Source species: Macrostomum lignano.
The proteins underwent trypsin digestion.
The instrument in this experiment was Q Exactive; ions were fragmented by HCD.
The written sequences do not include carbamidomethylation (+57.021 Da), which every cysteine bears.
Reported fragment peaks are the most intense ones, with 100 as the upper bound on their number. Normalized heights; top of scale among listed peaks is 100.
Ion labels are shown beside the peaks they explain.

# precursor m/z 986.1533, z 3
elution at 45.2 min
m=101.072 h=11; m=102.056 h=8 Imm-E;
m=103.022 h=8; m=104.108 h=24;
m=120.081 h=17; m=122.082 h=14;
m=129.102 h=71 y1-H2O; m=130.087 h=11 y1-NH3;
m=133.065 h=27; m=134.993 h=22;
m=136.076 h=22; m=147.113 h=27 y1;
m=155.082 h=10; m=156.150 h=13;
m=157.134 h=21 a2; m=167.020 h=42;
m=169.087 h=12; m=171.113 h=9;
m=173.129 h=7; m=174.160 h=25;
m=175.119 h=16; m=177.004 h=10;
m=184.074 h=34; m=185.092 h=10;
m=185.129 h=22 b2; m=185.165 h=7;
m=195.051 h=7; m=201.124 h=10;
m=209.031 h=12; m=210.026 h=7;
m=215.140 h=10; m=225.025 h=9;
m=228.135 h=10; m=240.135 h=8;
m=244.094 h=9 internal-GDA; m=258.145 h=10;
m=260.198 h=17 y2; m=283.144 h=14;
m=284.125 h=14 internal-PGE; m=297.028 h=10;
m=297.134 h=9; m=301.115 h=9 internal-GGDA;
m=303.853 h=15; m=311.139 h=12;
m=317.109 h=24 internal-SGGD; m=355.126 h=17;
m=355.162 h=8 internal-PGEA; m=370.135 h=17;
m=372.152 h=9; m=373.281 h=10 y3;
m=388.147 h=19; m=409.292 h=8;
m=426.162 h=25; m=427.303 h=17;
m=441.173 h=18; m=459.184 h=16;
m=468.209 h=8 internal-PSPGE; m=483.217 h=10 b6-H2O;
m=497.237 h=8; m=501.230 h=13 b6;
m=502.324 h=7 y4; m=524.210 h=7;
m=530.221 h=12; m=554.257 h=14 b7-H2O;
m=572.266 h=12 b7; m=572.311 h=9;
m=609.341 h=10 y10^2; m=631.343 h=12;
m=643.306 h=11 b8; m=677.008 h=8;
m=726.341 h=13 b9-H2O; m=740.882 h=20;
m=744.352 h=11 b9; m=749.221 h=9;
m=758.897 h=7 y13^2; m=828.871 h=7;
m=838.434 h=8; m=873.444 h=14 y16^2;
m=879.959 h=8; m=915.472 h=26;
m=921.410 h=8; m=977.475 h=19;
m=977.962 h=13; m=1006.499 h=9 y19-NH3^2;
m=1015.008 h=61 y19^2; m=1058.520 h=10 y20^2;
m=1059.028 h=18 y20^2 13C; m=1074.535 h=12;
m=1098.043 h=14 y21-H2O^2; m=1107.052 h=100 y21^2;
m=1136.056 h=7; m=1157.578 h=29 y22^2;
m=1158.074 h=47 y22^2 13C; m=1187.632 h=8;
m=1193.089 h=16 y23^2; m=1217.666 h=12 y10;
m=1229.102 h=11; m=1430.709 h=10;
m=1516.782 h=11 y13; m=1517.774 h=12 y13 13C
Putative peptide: LASGGDAATPSPGEAGTPSDLRSETEELLK
Match confidence: 90%
Formula: C123H202N34O50
Calculated monoisotopic mass: 2955.4309 Da
Precursor mass error: +2.4 ppm
Backbone bonds with an ion: 14 of 29
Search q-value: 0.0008
Order not fixed by the main ion series: L1-A2, S3-D6, P12-E14, A15-T17, P18-D20, L21-E26
Probable second peptide in the scan: QQDAVNELSEQVDQLQK (2+, m/z 986.49): b3 372.15, y5 631.34, y10 1187.63, y12 1430.71